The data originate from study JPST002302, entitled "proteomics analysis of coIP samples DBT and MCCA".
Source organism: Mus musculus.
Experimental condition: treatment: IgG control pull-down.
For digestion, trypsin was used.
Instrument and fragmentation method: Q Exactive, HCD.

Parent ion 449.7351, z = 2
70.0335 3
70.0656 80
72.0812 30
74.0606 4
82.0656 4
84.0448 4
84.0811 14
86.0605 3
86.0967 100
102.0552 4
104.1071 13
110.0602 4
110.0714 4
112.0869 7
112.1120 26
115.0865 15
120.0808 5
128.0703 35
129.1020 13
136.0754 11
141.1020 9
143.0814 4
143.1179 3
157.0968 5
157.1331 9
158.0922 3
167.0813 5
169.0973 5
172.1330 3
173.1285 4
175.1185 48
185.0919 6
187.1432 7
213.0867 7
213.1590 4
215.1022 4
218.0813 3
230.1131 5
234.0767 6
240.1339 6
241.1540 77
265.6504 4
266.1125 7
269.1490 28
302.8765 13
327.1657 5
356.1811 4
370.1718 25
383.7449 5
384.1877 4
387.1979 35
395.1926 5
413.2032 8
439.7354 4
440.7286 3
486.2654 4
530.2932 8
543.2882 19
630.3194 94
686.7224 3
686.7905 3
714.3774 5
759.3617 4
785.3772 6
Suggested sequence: [+26.0157]-LESGVPDR, fairly confident
Modified residues: an acetaldehyde adduct on the N-terminus; Precursor mass error: +0.1 ppm; Explained intensity: 71%; Bond coverage: 6 of 7; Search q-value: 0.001; Observed mass: 897.456 Da; Residues whose order the peaks leave open: P6-D7
Assigned peaks:
70.0656 imm(P)
72.0812 imm(V)
84.0448 imm(E-H2O)
86.0967 imm(L/I)
102.0552 imm(E)
112.0869 imm(R-NH3)
112.1120 a1
129.1020 int. GV-CO
157.0968 int. GV
158.0922 y1-NH3
175.1185 y1
185.0919 int. PD-CO
213.0867 int. PD
241.1540 a2
269.1490 b2
356.1811 b3
370.1718 y3-NH3
387.1979 y3
395.1926 b4-H2O
413.2032 b4
440.7286 precursor-H2O++
486.2654 y4
543.2882 y5
630.3194 y6
759.3617 y7